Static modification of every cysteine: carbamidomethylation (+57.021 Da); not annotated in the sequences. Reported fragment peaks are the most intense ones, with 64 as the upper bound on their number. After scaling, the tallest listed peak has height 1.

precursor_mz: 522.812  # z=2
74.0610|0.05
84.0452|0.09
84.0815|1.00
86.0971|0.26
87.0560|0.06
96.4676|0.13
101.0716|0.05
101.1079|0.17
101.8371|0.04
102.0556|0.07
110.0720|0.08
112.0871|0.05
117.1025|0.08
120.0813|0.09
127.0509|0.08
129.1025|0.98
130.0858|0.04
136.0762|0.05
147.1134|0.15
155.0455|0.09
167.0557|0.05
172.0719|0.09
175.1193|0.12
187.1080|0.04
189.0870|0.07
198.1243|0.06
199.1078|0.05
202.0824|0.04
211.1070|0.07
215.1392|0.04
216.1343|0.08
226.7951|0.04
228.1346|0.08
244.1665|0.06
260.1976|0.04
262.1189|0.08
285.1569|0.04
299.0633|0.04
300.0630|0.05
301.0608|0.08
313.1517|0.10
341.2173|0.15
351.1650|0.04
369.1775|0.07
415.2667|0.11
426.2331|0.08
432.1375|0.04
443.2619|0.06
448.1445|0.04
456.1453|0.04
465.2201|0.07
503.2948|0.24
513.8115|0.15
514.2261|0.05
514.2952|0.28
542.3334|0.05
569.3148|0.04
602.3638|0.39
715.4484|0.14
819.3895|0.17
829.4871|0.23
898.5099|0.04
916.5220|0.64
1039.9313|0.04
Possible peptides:
- KSNIVTINR, probability 99%
Modified residues: none
Calculated monoisotopic mass: 1043.6087 Da
Intensity explained: 54%
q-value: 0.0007
From protein: 2-hydroxyacyl-CoA lyase 2 (WBGene00100945, A0A2A6C450)
Taxon: Pristionchus pacificus
Measured neutral mass: 1043.609 Da
Residues whose order the peaks leave open: T6-N8
Peak labels: immonium T = 74.0610, immonium K-NH3 = 84.0815, immonium L/I = 86.0971, immonium N = 87.0560, a1+ = 101.1079, immonium R-NH3 = 112.0871, y1+ = 175.1193, b2-H2O+ = 198.1243, b2-NH3+ = 199.1078, b2+ = 216.1343, b3-NH3+ = 313.1517, a4+ = 415.2667, b4-NH3+ = 426.2331, b4+ = 443.2619, y4+ = 503.2948, parent-H2O++ = 513.8115, parent-NH3++ = 514.2952, b5+ = 542.3334, y5+ = 602.3638, y6+ = 715.4484, y7+ = 829.4871, y8-H2O+ = 898.5099, y8+ = 916.5220

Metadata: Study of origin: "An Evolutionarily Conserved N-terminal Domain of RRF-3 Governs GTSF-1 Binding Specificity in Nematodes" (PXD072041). The study's record names Caenorhabditis briggsae and Pristionchus pacificus. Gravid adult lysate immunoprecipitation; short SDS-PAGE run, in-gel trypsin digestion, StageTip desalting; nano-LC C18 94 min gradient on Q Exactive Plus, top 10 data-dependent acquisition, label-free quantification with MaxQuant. Sample conditions: material: whole animals (gravid adults); genotype: wild type; treatment: IgG control (rabbit IgG); time: adult; extract: immunoprecipitation. The proteins underwent trypsin digestion. Fragmentation by HCD; spectra measured on Q Exactive Plus.